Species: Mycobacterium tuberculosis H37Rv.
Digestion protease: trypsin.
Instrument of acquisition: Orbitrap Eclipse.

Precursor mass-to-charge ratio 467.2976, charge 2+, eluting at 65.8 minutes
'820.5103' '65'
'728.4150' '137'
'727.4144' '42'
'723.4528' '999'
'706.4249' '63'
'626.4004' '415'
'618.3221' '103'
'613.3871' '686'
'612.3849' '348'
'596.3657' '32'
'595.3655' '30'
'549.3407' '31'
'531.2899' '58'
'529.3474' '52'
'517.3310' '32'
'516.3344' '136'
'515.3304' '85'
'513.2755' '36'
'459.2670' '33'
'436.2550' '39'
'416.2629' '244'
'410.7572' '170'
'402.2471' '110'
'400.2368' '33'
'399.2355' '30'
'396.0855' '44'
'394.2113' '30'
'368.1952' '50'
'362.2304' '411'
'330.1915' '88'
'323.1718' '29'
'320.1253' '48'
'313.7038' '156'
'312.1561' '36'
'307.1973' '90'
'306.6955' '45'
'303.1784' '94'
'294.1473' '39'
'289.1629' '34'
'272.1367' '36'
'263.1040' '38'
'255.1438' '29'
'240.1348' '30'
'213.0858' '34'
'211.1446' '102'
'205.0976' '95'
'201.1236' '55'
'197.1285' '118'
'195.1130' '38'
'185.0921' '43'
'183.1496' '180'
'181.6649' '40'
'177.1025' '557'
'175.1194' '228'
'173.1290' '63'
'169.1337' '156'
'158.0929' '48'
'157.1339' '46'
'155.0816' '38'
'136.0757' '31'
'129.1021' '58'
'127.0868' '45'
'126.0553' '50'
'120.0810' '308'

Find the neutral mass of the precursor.
It comes to 932.581 Da, via (m/z − 1.00728) × 2.

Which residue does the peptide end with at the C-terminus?
Arginine [R].

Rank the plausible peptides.
LPPPAAVLR
Match confidence: 0.99
Alternative assignments: none found

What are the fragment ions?
158.0929 is y1-17; 175.1194 is y1; 183.1496 is a2; 211.1446 is b2; 240.1348 is int. PAA; 313.7038 is y6(2+); 362.2304 is y7(2+); 402.2471 is y8-17(2+); 410.7572 is y8(2+); 436.2550 is int. PPAAV; 529.3474 is y5; 549.3407 is int. PPAAVL; 626.4004 is y6; 706.4249 is y7-17; 723.4528 is y7; 820.5103 is y8

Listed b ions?
b2.